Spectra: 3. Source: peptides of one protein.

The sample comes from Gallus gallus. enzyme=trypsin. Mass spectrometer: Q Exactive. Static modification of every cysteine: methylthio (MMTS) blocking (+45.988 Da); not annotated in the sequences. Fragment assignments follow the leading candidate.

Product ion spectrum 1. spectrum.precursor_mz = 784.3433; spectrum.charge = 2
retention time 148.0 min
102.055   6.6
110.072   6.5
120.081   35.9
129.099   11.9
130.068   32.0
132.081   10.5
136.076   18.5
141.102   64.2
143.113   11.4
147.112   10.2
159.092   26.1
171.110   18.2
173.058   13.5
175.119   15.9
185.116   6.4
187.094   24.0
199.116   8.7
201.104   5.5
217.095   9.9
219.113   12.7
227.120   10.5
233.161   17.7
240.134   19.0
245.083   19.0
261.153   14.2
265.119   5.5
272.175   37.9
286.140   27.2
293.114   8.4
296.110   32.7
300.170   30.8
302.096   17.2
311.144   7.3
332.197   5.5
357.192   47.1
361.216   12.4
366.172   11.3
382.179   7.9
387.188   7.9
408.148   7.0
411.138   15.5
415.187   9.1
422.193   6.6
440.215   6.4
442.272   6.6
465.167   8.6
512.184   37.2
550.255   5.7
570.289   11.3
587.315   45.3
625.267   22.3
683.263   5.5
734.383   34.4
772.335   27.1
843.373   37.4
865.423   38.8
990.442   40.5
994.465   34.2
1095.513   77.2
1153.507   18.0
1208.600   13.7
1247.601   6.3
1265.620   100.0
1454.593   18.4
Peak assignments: 990.44 -> y8, 843.37 -> y7, 512.18 -> y4, 120.08 -> Imm-F, 296.11 -> y2, 286.14 -> b3, 772.34 -> y6, 625.27 -> y5, 136.08 -> Imm-Y, 1454.59 -> y12, 171.11 -> b2, 1153.51 -> y9, 302.10 -> int. GDE, 411.14 -> y3, 147.11 -> y1, 415.19 -> b4, 387.19 -> a4, 382.18 -> int. YFA, 422.19 -> y7^2+, 102.06 -> Imm-E, 332.20 -> int. AFI
Match: IGDEYFAFITDCK, 99%
Probably mixed in: LWGLTEMFPESVR/2 at m/z 782.90, with 175.12 -> y1, 300.17 -> b2, 357.19 -> b3, 587.32 -> y5, 734.38 -> y6, 865.42 -> y7, 994.47 -> y8, 1095.51 -> y9, 1208.60 -> y10, 1265.62 -> y11

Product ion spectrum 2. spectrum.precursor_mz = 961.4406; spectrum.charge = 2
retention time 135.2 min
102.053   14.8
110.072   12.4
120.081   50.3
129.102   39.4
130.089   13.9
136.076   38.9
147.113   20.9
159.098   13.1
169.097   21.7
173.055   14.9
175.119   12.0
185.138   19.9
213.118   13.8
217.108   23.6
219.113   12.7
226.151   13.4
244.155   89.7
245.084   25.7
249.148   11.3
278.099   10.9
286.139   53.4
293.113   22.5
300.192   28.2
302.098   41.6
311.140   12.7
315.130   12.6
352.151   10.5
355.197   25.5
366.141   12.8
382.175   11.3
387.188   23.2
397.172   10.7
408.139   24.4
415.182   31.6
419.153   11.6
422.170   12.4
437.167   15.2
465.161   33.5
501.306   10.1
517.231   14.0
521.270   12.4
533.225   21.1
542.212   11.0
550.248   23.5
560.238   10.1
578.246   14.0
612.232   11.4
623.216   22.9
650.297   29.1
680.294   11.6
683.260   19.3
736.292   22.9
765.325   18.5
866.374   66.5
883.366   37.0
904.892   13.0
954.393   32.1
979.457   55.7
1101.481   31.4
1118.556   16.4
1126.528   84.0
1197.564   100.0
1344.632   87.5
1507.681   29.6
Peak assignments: 1197.56 -> y10, 1344.63 -> y11, 1126.53 -> y9, 866.37 -> y7, 979.46 -> y8, 286.14 -> b3, 120.08 -> Imm-F, 302.10 -> int. GDE, 129.10 -> y1-H2O, 136.08 -> Imm-Y, 465.16 -> int. GDEY, 415.18 -> b4, 650.30 -> y5, 355.20 -> y3-H2O, 408.14 -> int. DEY, 550.25 -> a5, 387.19 -> a4, 293.11 -> int. EY, 147.11 -> y1, 765.33 -> y6, 173.06 -> int. GD, 578.25 -> b5, 904.89 -> y15^2+, 311.14 -> int. YF, 219.11 -> int. FA, 382.18 -> int. YFA, 278.10 -> int. CK, 397.17 -> b4-H2O, 501.31 -> y4, 560.24 -> b5-H2O
Match: IGDEYFAFITDCKEPK, 99%

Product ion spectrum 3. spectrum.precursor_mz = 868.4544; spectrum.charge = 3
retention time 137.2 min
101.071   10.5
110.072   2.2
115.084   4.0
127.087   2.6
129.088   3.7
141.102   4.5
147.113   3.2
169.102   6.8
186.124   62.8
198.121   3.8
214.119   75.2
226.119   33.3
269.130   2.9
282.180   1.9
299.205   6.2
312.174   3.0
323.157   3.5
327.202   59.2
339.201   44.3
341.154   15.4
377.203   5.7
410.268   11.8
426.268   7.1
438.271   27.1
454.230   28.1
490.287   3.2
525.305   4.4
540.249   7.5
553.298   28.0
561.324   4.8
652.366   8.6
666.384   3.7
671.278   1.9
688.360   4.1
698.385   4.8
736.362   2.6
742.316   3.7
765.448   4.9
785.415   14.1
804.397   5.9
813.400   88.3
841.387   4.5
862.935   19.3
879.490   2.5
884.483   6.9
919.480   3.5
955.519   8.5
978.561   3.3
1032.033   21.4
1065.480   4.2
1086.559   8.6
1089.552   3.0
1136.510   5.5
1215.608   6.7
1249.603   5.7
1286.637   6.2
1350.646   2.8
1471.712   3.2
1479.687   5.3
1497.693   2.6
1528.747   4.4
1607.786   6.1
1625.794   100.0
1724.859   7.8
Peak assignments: 1625.79 -> y17, 813.40 -> y17^2+, 214.12 -> b2, 186.12 -> a2, 327.20 -> b3, 339.20 -> int. PQL, 226.12 -> int. PQ, 454.23 -> int. DPQL, 438.27 -> int. PQLV, 1032.03 -> y21^2+, 862.94 -> y18^2+, 785.42 -> y7, 101.07 -> Imm-Q, 1086.56 -> y10, 955.52 -> y9, 1724.86 -> y18, 426.27 -> b4, 884.48 -> y8, 1215.61 -> y11, 299.21 -> a3, 1286.64 -> y12, 1607.79 -> y17-H2O, 804.40 -> y17-H2O^2+, 377.20 -> y3, 561.32 -> y5, 698.39 -> y6, 1528.75 -> y16, 919.48 -> y19^2+, 978.56 -> b9, 1471.71 -> y15, 147.11 -> y1, 490.29 -> y4, 1089.55 -> y22^2+, 736.36 -> y15^2+, 879.49 -> b8, 110.07 -> Imm-H
Match: NVLVDPQLVPGGGAAEMAVSHALTEK, 99%

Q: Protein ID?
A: T-complex protein 1 subunit gamma (CCT3, A0A8V1ACX6).

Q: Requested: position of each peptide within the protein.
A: IGDEYFAFITDCK (355-367), IGDEYFAFITDCKEPK (355-370), NVLVDPQLVPGGGAAEMAVSHALTEK (400-425).

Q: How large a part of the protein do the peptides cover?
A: 42 of 576 residues, which is 7%.